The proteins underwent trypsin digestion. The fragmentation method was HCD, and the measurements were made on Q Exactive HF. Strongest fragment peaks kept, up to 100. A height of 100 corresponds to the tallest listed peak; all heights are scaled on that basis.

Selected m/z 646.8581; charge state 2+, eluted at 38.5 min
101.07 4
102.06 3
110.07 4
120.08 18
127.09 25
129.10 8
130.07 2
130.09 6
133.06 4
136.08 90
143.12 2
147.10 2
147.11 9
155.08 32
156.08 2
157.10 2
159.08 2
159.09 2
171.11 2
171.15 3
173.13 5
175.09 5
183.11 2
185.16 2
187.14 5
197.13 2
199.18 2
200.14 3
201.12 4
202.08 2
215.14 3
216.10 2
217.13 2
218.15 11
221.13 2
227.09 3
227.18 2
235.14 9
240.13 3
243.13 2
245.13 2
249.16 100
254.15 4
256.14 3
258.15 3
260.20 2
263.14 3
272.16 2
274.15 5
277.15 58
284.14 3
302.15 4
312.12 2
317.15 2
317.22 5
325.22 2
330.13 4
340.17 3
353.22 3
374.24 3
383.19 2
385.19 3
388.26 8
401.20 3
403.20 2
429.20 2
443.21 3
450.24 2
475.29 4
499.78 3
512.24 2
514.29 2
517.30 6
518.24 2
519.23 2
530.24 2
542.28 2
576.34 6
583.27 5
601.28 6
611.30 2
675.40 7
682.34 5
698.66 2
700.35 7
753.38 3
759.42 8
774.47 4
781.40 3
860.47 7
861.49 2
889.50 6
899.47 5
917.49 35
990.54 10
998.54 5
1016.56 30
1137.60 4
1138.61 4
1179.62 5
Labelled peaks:
y1 +K	147.11
y2 +A	218.15
y3 +V	317.22
y4 +A	388.26
y5 +E	517.30
y7 +IE	759.42
y8 +T	860.47
y9 +G	917.49
y10 +V	1016.56
y11 +Y	1179.62
b2 +LY	277.15
y1-H2O	129.10
y1-NH3	130.09
y2-H2O	200.14
y2-NH3	201.12
y9-H2O	899.47
y9-H2O 2+	450.24
y10-H2O 2+	499.78
a2	249.16
internal-AV-CO	143.12
internal-VG	157.10
internal-GT	159.08
internal-AV	171.11
internal-TI-CO	187.14
internal-TI-H2O	197.13
internal-TI	215.14
internal-YV-CO	235.14
internal-VGT-H2O	240.13
internal-IE	243.13
internal-GTI-H2O	254.15
internal-VGT	258.15
internal-YV	263.14
internal-GTI	272.16
internal-EEA-H2O	312.12
internal-EEA	330.13
internal-GTIE	401.20
internal-EEAV	429.20
internal-IEEA	443.21
Imm-E	102.06
Imm-Y	136.08
Sequences that fit:
1. LYVGTIEEAVAK 0.99
Modifications: none
Elemental formula: C59H97N13O19
Monoisotopic mass: 1291.7024 Da
Precursor error: -0.6 ppm
Backbone bonds with an ion: 10 of 11
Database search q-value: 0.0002
Neutral mass: 1291.702 Da
Residues whose order the peaks leave open: I6-E7